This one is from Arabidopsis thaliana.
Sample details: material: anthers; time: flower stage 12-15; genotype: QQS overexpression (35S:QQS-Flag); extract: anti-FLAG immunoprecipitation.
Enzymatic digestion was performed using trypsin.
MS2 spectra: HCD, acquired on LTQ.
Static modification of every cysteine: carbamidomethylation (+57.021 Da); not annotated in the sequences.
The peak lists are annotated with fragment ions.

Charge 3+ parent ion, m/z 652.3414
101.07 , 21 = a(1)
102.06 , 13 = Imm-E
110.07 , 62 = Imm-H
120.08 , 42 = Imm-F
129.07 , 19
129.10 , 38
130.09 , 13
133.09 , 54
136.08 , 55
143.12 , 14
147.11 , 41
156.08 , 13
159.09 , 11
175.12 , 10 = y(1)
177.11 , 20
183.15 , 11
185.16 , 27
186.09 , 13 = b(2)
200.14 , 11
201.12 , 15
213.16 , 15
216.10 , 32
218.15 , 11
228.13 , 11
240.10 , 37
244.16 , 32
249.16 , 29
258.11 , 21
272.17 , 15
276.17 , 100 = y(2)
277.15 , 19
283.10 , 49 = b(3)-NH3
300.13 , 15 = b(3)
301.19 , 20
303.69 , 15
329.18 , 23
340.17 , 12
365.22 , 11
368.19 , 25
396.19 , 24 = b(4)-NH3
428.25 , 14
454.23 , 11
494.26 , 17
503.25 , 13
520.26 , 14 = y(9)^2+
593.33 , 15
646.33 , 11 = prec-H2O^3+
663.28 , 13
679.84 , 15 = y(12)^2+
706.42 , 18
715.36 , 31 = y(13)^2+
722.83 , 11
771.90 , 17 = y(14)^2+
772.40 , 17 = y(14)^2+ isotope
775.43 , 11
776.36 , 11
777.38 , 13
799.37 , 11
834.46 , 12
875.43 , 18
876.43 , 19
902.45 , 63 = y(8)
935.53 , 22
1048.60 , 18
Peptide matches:
1. QGNLLATAFHPELTADTR [very high, 99%]
Mods: none; Calculated monoisotopic mass: 1953.9908 Da; Error: +5.9 ppm; Intensity explained: 36%; Bond coverage: 9 of 17; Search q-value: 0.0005; Source protein: Probable pyridoxal 5'-phosphate synthase subunit PDX2 (PDX2, Q8LAD0); Residues whose order the peaks leave open: Q1-G2, T7-F9, P11-D16